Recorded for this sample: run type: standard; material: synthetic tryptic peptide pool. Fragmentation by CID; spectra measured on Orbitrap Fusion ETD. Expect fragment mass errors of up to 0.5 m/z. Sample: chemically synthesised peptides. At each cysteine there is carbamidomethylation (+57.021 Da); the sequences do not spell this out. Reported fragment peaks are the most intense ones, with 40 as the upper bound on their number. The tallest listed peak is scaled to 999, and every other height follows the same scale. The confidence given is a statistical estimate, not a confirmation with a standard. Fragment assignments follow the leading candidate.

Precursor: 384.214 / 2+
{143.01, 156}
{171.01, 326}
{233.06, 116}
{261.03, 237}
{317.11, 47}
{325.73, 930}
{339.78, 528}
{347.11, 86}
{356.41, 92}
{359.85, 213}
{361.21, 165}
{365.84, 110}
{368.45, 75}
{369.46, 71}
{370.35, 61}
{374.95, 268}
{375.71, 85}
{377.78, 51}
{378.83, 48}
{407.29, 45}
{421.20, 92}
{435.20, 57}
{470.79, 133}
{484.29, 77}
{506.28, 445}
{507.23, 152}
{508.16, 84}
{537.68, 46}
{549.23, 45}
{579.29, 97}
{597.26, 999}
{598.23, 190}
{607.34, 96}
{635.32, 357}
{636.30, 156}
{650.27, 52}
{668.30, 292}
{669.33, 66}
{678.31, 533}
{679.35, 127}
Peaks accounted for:
143.01 → y2-H2O or a2
171.01 → b2
339.78 → b6 2+
347.11 → y3
421.20 → b4
484.29 → y4
579.29 → a5 or y5-H2O
597.26 → y5
598.23 → y5 M+1
607.34 → b5
668.30 → y6
669.33 → y6 M+1
678.31 → b6
679.35 → b6 M+1
Proposed peptides:
1. VALHWAA - near certain, 99%
Modified residues: none; Residues whose order the peaks leave open: none